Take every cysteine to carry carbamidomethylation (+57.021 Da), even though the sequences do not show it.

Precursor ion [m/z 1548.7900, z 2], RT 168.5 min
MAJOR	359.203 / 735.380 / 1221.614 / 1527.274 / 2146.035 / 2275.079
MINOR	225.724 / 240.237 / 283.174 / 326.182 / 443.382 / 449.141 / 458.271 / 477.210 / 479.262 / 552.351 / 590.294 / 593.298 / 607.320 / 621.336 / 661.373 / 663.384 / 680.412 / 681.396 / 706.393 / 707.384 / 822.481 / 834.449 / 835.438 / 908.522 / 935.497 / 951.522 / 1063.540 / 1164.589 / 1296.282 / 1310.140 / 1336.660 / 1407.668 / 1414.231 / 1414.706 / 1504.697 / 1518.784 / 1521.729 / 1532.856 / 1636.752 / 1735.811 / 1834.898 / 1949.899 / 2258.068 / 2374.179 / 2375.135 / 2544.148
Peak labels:
359.203	y3
458.271	y4
621.336	y5
735.380	y6
834.449	y7
935.497	y8
1063.540	y9
1164.589	y10
1221.614	y11
1336.660	y12
1407.668	y13
1521.729	y14
1636.752	y15
1735.811	y16
1834.898	y17
1949.899	y18
2146.035	y20
2275.079	y21
2374.179	y22
822.481	b8
951.522	b9
1504.697	y14-NH3
2258.068	y21-NH3
593.298	b6-NH3
706.393	b7-NH3
283.174	GPK internal
Peptide candidates:
#1 [Carbamyl]-VQGPKGLVEPVDVVDNADGTQTVNYVPSR | confident, 99%
Modifications: carbamylation on the N-terminus
Elemental formula: C133H214N38O47
Precursor error: +4.2 ppm
Bonds covered: 19 of 28
Protein: Filamin-A (FLNA, P21333)
Organism: Homo sapiens
Neutral mass: 3095.565 Da
Residues the ladder does not order: V1-L7, P10-V11, P27-R29

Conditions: This one is from Homo sapiens. The sample: material: saphenous vein tissue; clinical group: normal saphenous vein; extract: 4 M guanidine hydrochloride extract. Enzymatic digestion was performed using trypsin. Fragment ions were generated by HCD.